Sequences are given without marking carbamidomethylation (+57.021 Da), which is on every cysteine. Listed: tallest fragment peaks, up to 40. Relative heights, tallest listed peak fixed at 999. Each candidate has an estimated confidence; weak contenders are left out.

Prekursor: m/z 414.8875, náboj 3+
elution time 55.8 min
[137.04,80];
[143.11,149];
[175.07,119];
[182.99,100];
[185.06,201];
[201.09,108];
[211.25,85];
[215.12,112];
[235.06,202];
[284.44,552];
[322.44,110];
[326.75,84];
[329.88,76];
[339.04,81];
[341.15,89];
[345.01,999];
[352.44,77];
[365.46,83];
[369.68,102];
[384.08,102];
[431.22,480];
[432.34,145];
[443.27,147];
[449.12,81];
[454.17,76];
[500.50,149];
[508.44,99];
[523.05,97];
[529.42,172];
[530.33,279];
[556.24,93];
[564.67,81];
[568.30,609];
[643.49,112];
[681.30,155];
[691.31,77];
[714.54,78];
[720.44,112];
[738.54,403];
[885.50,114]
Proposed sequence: IEDFGLHFVR(+10)
Confidence: 99%
Modifications: a heavy SILAC label on R10 | Chemical formula: C52[13C]6H85N11[15N]4O15 | Protein match: Inositol polyphosphate 5-phosphatase K (INPP5K, Q9BT40) | Location: 197-206 | Species: Homo sapiens | Observed mass: 1241.641 Da
Assigned peaks:
185.06,y(1)
215.12,a(2)
341.15,y(5)^2
369.68,y(6)^2
431.22,y(3)
432.34,y(3) iso1
443.27,y(7)^2
556.24,y(9)-18^2
568.30,y(4)
681.30,y(5)
738.54,y(6)
885.50,y(7)

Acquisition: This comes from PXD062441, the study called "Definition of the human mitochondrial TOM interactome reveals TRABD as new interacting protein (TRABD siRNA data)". Sample organism: Homo sapiens. Cleaved with trypsin. Fragmentation: HCD; instrument: Orbitrap Ascend. The fragment scans are low resolution (about ±0.5 m/z).